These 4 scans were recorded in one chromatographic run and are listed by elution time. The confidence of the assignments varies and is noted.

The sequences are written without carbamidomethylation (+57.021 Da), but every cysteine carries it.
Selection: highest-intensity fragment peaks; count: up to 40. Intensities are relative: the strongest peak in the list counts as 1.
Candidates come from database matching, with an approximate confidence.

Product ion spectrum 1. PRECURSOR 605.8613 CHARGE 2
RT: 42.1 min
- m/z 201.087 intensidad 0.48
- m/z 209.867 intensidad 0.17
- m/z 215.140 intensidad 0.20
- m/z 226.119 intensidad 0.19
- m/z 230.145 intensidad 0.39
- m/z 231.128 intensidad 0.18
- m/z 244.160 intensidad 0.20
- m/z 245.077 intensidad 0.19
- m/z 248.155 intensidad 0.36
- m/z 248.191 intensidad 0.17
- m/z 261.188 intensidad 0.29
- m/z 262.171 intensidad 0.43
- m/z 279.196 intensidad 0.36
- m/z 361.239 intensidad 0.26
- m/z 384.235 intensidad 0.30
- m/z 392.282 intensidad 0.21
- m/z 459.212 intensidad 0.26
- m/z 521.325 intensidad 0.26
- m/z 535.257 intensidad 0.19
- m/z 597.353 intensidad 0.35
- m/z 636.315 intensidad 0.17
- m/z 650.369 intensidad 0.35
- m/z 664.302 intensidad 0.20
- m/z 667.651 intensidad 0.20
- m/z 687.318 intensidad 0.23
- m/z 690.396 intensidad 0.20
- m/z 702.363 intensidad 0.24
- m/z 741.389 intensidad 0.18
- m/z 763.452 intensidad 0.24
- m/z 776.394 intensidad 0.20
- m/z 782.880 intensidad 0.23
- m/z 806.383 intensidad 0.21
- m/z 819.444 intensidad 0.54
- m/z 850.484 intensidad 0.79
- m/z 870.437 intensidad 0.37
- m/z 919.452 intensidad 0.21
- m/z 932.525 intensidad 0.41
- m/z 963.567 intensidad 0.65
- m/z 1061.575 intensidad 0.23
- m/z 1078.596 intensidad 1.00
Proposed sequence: K[Label:2H(4)]DLSLEEIQK[Label:2H(4)]
Reliability: 0.99
Other contenders: -
PTMs: a SILAC label on K1 and a SILAC label on K10; Formula: C52H83[2H]8N13O19; Matched intensity: 63%; Precursor neutral mass: 1209.708 Da
Fragment ions:
- m/z 201.087 intensidad 0.48 ?
- m/z 209.867 intensidad 0.17 ?
- m/z 215.140 intensidad 0.20 ?
- m/z 226.119 intensidad 0.19 ?
- m/z 230.145 intensidad 0.39 b2-H2O
- m/z 231.128 intensidad 0.18 b2-NH3
- m/z 244.160 intensidad 0.20 ?
- m/z 245.077 intensidad 0.19 ?
- m/z 248.155 intensidad 0.36 b2
- m/z 248.191 intensidad 0.17 ?
- m/z 261.188 intensidad 0.29 y2-H2O
- m/z 262.171 intensidad 0.43 y2-NH3
- m/z 279.196 intensidad 0.36 y2
- m/z 361.239 intensidad 0.26 b3
- m/z 384.235 intensidad 0.30 ?
- m/z 392.282 intensidad 0.21 y3
- m/z 459.212 intensidad 0.26 internal SLEE
- m/z 521.325 intensidad 0.26 y4
- m/z 535.257 intensidad 0.19 ?
- m/z 597.353 intensidad 0.35 precursor-NH3(2+)
- m/z 636.315 intensidad 0.17 ?
- m/z 650.369 intensidad 0.35 y5
- m/z 664.302 intensidad 0.20 ?
- m/z 667.651 intensidad 0.20 ?
- m/z 687.318 intensidad 0.23 ?
- m/z 690.396 intensidad 0.20 b6
- m/z 702.363 intensidad 0.24 ?
- m/z 741.389 intensidad 0.18 ?
- m/z 763.452 intensidad 0.24 y6
- m/z 776.394 intensidad 0.20 ?
- m/z 782.880 intensidad 0.23 ?
- m/z 806.383 intensidad 0.21 ?
- m/z 819.444 intensidad 0.54 b7
- m/z 850.484 intensidad 0.79 y7
- m/z 870.437 intensidad 0.37 ?
- m/z 919.452 intensidad 0.21 ?
- m/z 932.525 intensidad 0.41 b8
- m/z 963.567 intensidad 0.65 y8
- m/z 1061.575 intensidad 0.23 y9-NH3
- m/z 1078.596 intensidad 1.00 y9

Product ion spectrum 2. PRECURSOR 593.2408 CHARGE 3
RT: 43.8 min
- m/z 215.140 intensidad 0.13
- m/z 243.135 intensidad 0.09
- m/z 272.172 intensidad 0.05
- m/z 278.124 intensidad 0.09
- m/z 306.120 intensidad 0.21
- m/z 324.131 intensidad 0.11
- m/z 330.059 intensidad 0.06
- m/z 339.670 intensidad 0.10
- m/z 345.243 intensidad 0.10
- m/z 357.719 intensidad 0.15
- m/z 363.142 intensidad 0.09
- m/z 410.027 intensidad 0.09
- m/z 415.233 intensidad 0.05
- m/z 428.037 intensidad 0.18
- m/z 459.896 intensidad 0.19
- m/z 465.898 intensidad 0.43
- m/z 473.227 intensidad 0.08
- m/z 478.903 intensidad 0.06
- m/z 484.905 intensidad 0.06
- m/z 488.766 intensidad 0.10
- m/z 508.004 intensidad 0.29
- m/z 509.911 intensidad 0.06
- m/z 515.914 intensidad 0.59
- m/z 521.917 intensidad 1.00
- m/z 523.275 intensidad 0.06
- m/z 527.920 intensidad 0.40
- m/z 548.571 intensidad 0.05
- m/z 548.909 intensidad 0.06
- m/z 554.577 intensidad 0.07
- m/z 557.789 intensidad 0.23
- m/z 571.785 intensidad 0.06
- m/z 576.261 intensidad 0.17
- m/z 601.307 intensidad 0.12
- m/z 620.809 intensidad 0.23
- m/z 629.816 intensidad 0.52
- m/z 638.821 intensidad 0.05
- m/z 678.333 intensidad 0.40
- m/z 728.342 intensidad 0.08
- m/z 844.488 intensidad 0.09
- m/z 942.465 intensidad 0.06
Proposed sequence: EGHGS[Phospho]SS[Phospho]FDR[Label:13C(6)]ELER[Label:13C(6)]
Reliability: 0.40
Other contenders: EGHGSS[Phospho]S[Phospho]FDR[Label:13C(6)]ELER[Label:13C(6)] (0.35); EGHGS[Phospho]S[Phospho]SFDR[Label:13C(6)]ELER[Label:13C(6)] (0.10); another sequence or form (0.15)
Species: Homo sapiens; Precursor neutral mass: 1776.701 Da
Fragment ions, taking the likeliest candidate:
- m/z 215.140 intensidad 0.13 ?
- m/z 243.135 intensidad 0.09 ?
- m/z 272.172 intensidad 0.05 ?
- m/z 278.124 intensidad 0.09 ?
- m/z 306.120 intensidad 0.21 b3-H2O
- m/z 324.131 intensidad 0.11 b3
- m/z 330.059 intensidad 0.06 ?
- m/z 339.670 intensidad 0.10 ?
- m/z 345.243 intensidad 0.10 ?
- m/z 357.719 intensidad 0.15 y5(2+)
- m/z 363.142 intensidad 0.09 b4-H2O
- m/z 410.027 intensidad 0.09 ?
- m/z 415.233 intensidad 0.05 y6(2+)
- m/z 428.037 intensidad 0.18 ?
- m/z 459.896 intensidad 0.19 ?
- m/z 465.898 intensidad 0.43 ?
- m/z 473.227 intensidad 0.08 ?
- m/z 478.903 intensidad 0.06 ?
- m/z 484.905 intensidad 0.06 ?
- m/z 488.766 intensidad 0.10 y7(2+)
- m/z 508.004 intensidad 0.29 ?
- m/z 509.911 intensidad 0.06 ?
- m/z 515.914 intensidad 0.59 ?
- m/z 521.917 intensidad 1.00 ?
- m/z 523.275 intensidad 0.06 y8-H3PO4(2+)
- m/z 527.920 intensidad 0.40 ?
- m/z 548.571 intensidad 0.05 ?
- m/z 548.909 intensidad 0.06 ?
- m/z 554.577 intensidad 0.07 ?
- m/z 557.789 intensidad 0.23 ?
- m/z 571.785 intensidad 0.06 ?
- m/z 576.261 intensidad 0.17 ?
- m/z 601.307 intensidad 0.12 ?
- m/z 620.809 intensidad 0.23 ?
- m/z 629.816 intensidad 0.52 ?
- m/z 638.821 intensidad 0.05 ?
- m/z 678.333 intensidad 0.40 ?
- m/z 728.342 intensidad 0.08 ?
- m/z 844.488 intensidad 0.09 ?
- m/z 942.465 intensidad 0.06 ?

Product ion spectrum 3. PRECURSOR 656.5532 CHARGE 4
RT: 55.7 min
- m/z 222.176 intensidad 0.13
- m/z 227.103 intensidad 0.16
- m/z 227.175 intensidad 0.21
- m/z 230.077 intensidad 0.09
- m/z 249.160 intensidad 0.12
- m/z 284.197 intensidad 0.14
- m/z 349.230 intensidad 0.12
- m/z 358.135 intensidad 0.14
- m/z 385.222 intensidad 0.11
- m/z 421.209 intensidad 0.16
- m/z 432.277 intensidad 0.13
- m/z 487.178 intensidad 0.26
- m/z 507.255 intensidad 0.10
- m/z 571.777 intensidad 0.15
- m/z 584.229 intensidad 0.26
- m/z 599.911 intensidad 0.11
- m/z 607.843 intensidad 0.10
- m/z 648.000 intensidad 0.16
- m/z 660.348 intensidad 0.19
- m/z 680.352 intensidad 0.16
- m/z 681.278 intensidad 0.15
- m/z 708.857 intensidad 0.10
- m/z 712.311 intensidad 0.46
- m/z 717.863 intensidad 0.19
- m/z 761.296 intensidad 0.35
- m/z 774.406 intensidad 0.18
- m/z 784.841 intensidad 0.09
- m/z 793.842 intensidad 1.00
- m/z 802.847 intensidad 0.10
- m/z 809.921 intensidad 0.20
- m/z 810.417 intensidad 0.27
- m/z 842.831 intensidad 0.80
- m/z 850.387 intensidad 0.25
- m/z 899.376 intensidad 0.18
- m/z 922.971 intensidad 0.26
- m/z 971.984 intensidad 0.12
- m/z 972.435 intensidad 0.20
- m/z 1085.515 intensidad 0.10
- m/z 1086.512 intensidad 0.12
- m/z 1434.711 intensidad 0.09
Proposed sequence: NDQEPPPEALDFS[Phospho]DDEK[Label:2H(4)]EK[Label:2H(4)]EAK[Label:2H(4)]
Reliability: 0.90
Other contenders: -
PTMs: phosphorylation on S13, a SILAC label on K17, a SILAC label on K19 and a SILAC label on K22; Formula: C107H152[2H]12N27O47P; Matched intensity: 34%; Species: Homo sapiens; Precursor neutral mass: 2622.184 Da
Fragment ions:
- m/z 222.176 intensidad 0.13 y2
- m/z 227.103 intensidad 0.16 ?
- m/z 227.175 intensidad 0.21 ?
- m/z 230.077 intensidad 0.09 b2
- m/z 249.160 intensidad 0.12 ?
- m/z 284.197 intensidad 0.14 ?
- m/z 349.230 intensidad 0.12 ?
- m/z 358.135 intensidad 0.14 b3
- m/z 385.222 intensidad 0.11 ?
- m/z 421.209 intensidad 0.16 internal EPPP
- m/z 432.277 intensidad 0.13 ?
- m/z 487.178 intensidad 0.26 b4
- m/z 507.255 intensidad 0.10 ?
- m/z 571.777 intensidad 0.15 ?
- m/z 584.229 intensidad 0.26 b5
- m/z 599.911 intensidad 0.11 ?
- m/z 607.843 intensidad 0.10 ?
- m/z 648.000 intensidad 0.16 ?
- m/z 660.348 intensidad 0.19 y11-H3PO4(2+)
- m/z 680.352 intensidad 0.16 ?
- m/z 681.278 intensidad 0.15 b6
- m/z 708.857 intensidad 0.10 ?
- m/z 712.311 intensidad 0.46 ?
- m/z 717.863 intensidad 0.19 y12-H3PO4(2+)
- m/z 761.296 intensidad 0.35 ?
- m/z 774.406 intensidad 0.18 y13-H3PO4(2+)
- m/z 784.841 intensidad 0.09 ?
- m/z 793.842 intensidad 1.00 ?
- m/z 802.847 intensidad 0.10 ?
- m/z 809.921 intensidad 0.20 y14-H3PO4(2+)
- m/z 810.417 intensidad 0.27 y14-H3PO4(2+)+i
- m/z 842.831 intensidad 0.80 ?
- m/z 850.387 intensidad 0.25 y14-NH3(2+)
- m/z 899.376 intensidad 0.18 ?
- m/z 922.971 intensidad 0.26 y16-H3PO4(2+)
- m/z 971.984 intensidad 0.12 ?
- m/z 972.435 intensidad 0.20 ?
- m/z 1085.515 intensidad 0.10 ?
- m/z 1086.512 intensidad 0.12 ?
- m/z 1434.711 intensidad 0.09 y12-H3PO4

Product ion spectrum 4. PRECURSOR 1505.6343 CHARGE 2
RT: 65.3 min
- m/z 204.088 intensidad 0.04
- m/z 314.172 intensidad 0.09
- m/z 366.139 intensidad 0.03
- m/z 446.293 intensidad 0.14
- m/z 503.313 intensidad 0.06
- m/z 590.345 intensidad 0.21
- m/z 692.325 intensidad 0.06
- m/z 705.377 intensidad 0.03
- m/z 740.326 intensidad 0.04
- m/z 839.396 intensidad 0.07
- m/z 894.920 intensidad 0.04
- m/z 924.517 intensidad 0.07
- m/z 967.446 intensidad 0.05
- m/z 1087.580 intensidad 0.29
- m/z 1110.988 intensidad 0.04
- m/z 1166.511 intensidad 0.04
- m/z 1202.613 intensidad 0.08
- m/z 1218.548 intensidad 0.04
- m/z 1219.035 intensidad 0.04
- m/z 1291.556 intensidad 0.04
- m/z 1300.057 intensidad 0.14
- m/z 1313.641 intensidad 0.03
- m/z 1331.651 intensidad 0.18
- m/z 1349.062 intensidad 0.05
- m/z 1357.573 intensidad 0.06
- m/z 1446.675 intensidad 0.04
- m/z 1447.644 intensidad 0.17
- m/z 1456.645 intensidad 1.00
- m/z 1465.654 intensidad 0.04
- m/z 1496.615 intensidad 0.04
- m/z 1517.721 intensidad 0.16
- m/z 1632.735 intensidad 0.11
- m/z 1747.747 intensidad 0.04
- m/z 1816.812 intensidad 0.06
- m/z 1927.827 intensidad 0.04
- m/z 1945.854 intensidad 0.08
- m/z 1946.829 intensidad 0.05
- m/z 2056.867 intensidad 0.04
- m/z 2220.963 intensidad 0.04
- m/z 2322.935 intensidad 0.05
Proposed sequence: VVDYSQFQES[Phospho]DDADEDYGR[Label:13C(6)]DSGPPTK[Label:2H(4)]
Reliability: 0.99
Other contenders: -
PTMs: phosphorylation on S10, a heavy SILAC label on R19 and a SILAC label on K26; Formula: C117[13C]6H175[2H]4N32O54P; Matched intensity: 82%; Species: Homo sapiens; Precursor neutral mass: 3009.254 Da
Fragment ions:
- m/z 204.088 intensidad 0.04 ?
- m/z 314.172 intensidad 0.09 b3
- m/z 366.139 intensidad 0.03 ?
- m/z 446.293 intensidad 0.14 y4
- m/z 503.313 intensidad 0.06 y5
- m/z 590.345 intensidad 0.21 y6
- m/z 692.325 intensidad 0.06 b6
- m/z 705.377 intensidad 0.03 y7
- m/z 740.326 intensidad 0.04 ?
- m/z 839.396 intensidad 0.07 b7
- m/z 894.920 intensidad 0.04 ?
- m/z 924.517 intensidad 0.07 y9
- m/z 967.446 intensidad 0.05 b8
- m/z 1087.580 intensidad 0.29 y10
- m/z 1110.988 intensidad 0.04 y20-H3PO4(2+)
- m/z 1166.511 intensidad 0.04 ?
- m/z 1202.613 intensidad 0.08 y11
- m/z 1218.548 intensidad 0.04 ?
- m/z 1219.035 intensidad 0.04 ?
- m/z 1291.556 intensidad 0.04 ?
- m/z 1300.057 intensidad 0.14 y23-H3PO4(2+)
- m/z 1313.641 intensidad 0.03 y12-H2O
- m/z 1331.651 intensidad 0.18 y12
- m/z 1349.062 intensidad 0.05 y23(2+)
- m/z 1357.573 intensidad 0.06 y24-H3PO4(2+)
- m/z 1446.675 intensidad 0.04 y13
- m/z 1447.644 intensidad 0.17 ?
- m/z 1456.645 intensidad 1.00 precursor-H3PO4(2+)
- m/z 1465.654 intensidad 0.04 ?
- m/z 1496.615 intensidad 0.04 precursor-H2O(2+)
- m/z 1517.721 intensidad 0.16 y14
- m/z 1632.735 intensidad 0.11 y15
- m/z 1747.747 intensidad 0.04 ?
- m/z 1816.812 intensidad 0.06 y17-H3PO4
- m/z 1927.827 intensidad 0.04 ?
- m/z 1945.854 intensidad 0.08 y18-H3PO4
- m/z 1946.829 intensidad 0.05 ?
- m/z 2056.867 intensidad 0.04 ?
- m/z 2220.963 intensidad 0.04 y20-H3PO4
- m/z 2322.935 intensidad 0.05 b20-H3PO4

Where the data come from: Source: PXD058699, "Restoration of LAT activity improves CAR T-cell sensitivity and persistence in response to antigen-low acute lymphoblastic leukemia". The material is from Homo sapiens. Recorded for this sample: strain: Jurkat (CD22BBz CAR clone) co-incubated with NALM6; material: cells; time: 15 min co-incubation; extract: phosphopeptides (TiO2 and Fe-NTA enrichment); fraction: high pH fraction 6. Digestion of the proteins employed trypsin. Instrument used: Q Exactive HF-X. Fragmentation used: HCD.